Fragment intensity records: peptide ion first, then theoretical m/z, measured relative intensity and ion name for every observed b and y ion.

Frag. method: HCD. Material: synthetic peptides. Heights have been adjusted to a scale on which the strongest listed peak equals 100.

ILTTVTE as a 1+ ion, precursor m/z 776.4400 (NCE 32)
[148.060, 8.2] (y1)
[227.175, 100.0] (b2)
[249.108, 79.6] (y2)
[328.223, 36.7] (b3)
[348.177, 11.2] (y3)
[429.271, 16.3] (b4)
[449.224, 6.1] (y4)
[528.339, 10.2] (b5)
[550.272, 5.1] (y5)
[629.387, 4.1] (b6)

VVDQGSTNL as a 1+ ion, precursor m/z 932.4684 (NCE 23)
[199.144, 15.0] (b2)
[442.230, 43.0] (b4)
[491.246, 41.0] (y5)
[499.251, 50.0] (b5)
[586.283, 55.0] (b6)
[619.305, 56.0] (y6)
[687.331, 74.0] (b7)
[734.332, 100.0] (y7)
[801.374, 90.0] (b8)

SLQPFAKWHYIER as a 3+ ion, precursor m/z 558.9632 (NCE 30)
[175.119, 6.0] (y1)
[201.123, 16.0] (b2)
[304.162, 2.0] (y2)
[329.182, 5.0] (b3)
[359.188, 2.0] (y5^2)
[417.246, 3.0] (y3)
[452.227, 2.0] (y6^2)
[516.275, 5.0] (y7^2)
[551.793, 10.0] (y8^2)
[580.309, 10.0] (y4)
[625.327, 10.0] (y9^2)
[673.854, 100.0] (y10^2)
[717.368, 12.0] (y5)
[737.883, 2.0] (y11^2)
[903.447, 18.0] (y6)
[1031.542, 5.0] (y7)
[1102.579, 5.0] (y8)
[1249.648, 1.0] (y9)

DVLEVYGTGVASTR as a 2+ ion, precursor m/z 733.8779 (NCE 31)
[175.119, 11.0] (y1)
[215.103, 42.0] (b2)
[276.167, 2.0] (y2)
[328.187, 28.0] (b3)
[363.199, 7.0] (y3)
[434.236, 12.0] (y4)
[457.229, 43.0] (b4)
[533.304, 4.0] (y5)
[556.298, 9.0] (b5)
[590.326, 20.0] (y6)
[691.373, 16.0] (y7)
[719.361, 1.0] (b6)
[748.395, 68.0] (y8)
[911.458, 100.0] (y9)
[1010.527, 42.0] (y10)
[1139.569, 24.0] (y11)
[1252.653, 5.0] (y12)

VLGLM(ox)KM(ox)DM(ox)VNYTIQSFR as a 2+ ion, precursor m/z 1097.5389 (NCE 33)
[175.119, 63.0] (y1)
[213.160, 34.8] (b2)
[270.181, 100.0] (b3)
[322.187, 19.6] (y2)
[383.265, 30.4] (b4)
[409.219, 58.7] (y3)
[530.301, 15.2] (b5)
[537.278, 82.6] (y4)
[650.362, 45.7] (y5)
[658.396, 10.9] (b6)
[751.410, 76.1] (y6)
[805.431, 6.5] (b7)
[832.892, 17.4] (y13^2)
[906.410, 6.5] (y14^2)
[914.473, 63.0] (y7)
[920.458, 8.7] (b8)
[991.463, 10.9] (y16^2)
[1028.516, 95.7] (y8)
[1048.005, 6.5] (y17^2)
[1127.584, 45.7] (y9)
[1274.620, 26.1] (y10)
[1389.647, 30.4] (y11)
[1657.800, 4.3] (b14)
[1664.777, 6.5] (y13)

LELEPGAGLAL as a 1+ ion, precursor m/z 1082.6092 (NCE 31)
[203.139, 1.0] (y2)
[243.134, 15.0] (b2)
[356.218, 7.0] (b3)
[485.261, 7.0] (b4)
[598.356, 100.0] (y7)
[639.335, 1.0] (b6)
[710.372, 5.0] (b7)
[727.398, 2.0] (y8)
[767.393, 7.0] (b8)
[880.477, 8.0] (b9)
[951.515, 4.0] (b10)

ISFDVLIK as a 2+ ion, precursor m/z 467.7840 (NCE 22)
[147.113, 4.0] (y1)
[201.123, 40.0] (b2)
[260.197, 3.0] (y2)
[367.726, 4.0] (y6^2)
[373.281, 2.0] (y3)
[411.242, 2.0] (y7^2)
[472.349, 5.0] (y4)
[562.287, 2.0] (b5)
[587.376, 10.0] (y5)
[675.371, 3.0] (b6)
[734.445, 85.0] (y6)
[821.477, 100.0] (y7)

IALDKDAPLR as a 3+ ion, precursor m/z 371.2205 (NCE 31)
[175.119, 43.0] (y1)
[185.128, 35.0] (b2)
[193.132, 9.0] (y3^2)
[288.203, 12.0] (y2)
[350.211, 45.0] (y6^2)
[385.256, 55.0] (y3)
[407.725, 41.0] (y7^2)
[456.293, 91.0] (y4)
[464.267, 35.0] (y8^2)
[499.785, 49.0] (y9^2)
[571.320, 100.0] (y5)
[699.415, 30.0] (y6)
[727.398, 1.0] (b7)
[814.442, 49.0] (y7)
[824.451, 2.0] (b8)
[927.526, 2.0] (y8)